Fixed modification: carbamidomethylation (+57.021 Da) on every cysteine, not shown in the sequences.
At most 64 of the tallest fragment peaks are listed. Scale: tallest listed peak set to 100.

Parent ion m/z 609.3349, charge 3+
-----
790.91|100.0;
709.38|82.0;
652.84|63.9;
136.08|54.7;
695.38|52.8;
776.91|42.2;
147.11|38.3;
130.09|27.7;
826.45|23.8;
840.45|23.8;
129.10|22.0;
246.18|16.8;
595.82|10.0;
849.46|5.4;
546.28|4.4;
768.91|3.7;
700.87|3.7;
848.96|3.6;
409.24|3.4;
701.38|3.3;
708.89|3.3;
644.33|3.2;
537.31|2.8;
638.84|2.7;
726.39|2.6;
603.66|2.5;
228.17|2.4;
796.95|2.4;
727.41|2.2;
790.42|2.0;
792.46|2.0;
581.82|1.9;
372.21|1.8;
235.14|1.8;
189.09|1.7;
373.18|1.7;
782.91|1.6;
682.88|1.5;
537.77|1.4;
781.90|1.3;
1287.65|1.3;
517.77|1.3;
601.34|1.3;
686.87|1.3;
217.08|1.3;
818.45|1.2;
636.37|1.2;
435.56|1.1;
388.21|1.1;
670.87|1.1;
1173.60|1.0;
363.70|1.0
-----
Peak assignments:
  147.11 y1
  246.18 y2
  409.24 y3
  636.37 y5
  792.46 y7
  670.87 y11++
  727.41 y12++
  537.31 y13+++
  217.08 b2
  373.18 b3
  372.21 b6++
  517.77 b8++
  546.28 b9++
  595.82 b10++
  652.84 b11++
  709.38 b12++
  790.91 b13++
  840.45 b14++
  129.10 y1-H2O
  130.09 y1-NH3
  228.17 y2-H2O
  796.95 y13-NH3++
  726.39 b6-NH3
  363.70 b6-NH3++
  537.77 b9-NH3++
  1173.60 b10-NH3
  1287.65 b11-NH3
  644.33 b11-NH3++
  700.87 b12-NH3++
  781.90 b13-H2O++
  189.09 a2
  603.66 p-NH3+++
  136.08 immonium Y
Leading candidate: SERLTRYQGVNLYVK - 0.99
Chemical formula: C81H132N24O24
Calculated monoisotopic mass: 1824.9846 Da
Precursor error: -1.0 ppm
Bonds covered: 11 of 14
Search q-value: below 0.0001
Protein match: Polyadenylate-binding protein (LOC113496349, A0A7E5VT50)
Residues: 287-301
Taxon: Trichoplusia ni
Measured neutral mass: 1824.983 Da

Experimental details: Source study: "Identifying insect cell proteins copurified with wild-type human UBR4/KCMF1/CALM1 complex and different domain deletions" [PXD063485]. Source organism: Trichoplusia ni. Sample details: strain: High Five cells; material: purified recombinant human UBR4/KCMF1/CALM1 complex with copurified insect proteins; extract: HisTrap affinity and size-exclusion purification. Peptides were generated by digestion with trypsin. Instrument = Orbitrap Exploris 480; fragmentation = HCD.